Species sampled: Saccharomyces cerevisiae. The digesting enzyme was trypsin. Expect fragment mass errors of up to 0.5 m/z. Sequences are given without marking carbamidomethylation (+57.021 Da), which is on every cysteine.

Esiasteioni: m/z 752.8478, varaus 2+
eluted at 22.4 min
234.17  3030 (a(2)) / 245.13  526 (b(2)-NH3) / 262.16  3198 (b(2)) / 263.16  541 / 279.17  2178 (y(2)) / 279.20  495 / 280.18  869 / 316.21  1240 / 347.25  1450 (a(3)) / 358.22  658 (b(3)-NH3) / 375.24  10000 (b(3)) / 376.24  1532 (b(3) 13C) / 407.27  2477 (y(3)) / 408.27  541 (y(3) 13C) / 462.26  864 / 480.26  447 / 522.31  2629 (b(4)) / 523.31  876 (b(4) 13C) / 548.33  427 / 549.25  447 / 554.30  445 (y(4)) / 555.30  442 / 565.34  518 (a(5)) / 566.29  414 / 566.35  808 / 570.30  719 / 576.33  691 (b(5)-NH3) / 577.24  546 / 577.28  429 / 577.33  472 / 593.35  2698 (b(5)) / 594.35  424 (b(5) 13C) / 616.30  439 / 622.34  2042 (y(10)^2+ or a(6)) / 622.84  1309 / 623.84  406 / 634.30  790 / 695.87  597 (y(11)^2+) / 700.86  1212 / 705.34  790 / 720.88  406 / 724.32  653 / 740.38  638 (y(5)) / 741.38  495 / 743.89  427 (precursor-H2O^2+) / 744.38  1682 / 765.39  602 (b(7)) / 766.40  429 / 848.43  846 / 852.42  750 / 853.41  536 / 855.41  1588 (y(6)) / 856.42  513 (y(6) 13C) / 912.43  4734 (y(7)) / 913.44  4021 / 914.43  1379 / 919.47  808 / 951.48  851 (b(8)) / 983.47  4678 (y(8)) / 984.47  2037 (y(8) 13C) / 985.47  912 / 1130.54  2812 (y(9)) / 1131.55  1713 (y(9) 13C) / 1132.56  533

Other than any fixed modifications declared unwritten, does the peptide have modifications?
Yes. Reportable: oxidation on M9.

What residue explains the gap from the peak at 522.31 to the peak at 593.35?
Here the gap is 71.04, a match for alanine (A) with its residue mass of 71.04.

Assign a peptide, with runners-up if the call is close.
#1 NFLFAGDWM[+15.9949]KPY [near certain, 99%]

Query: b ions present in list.
b2, b3, b4, b5, b7 and b8.

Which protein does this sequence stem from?
Carboxypeptidase Y (PRC1, P00729), residues 416 to 427.

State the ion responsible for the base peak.
The identity of the m/z 375.24 peak is b(3): the first 3 residues (NFL), charge 1+.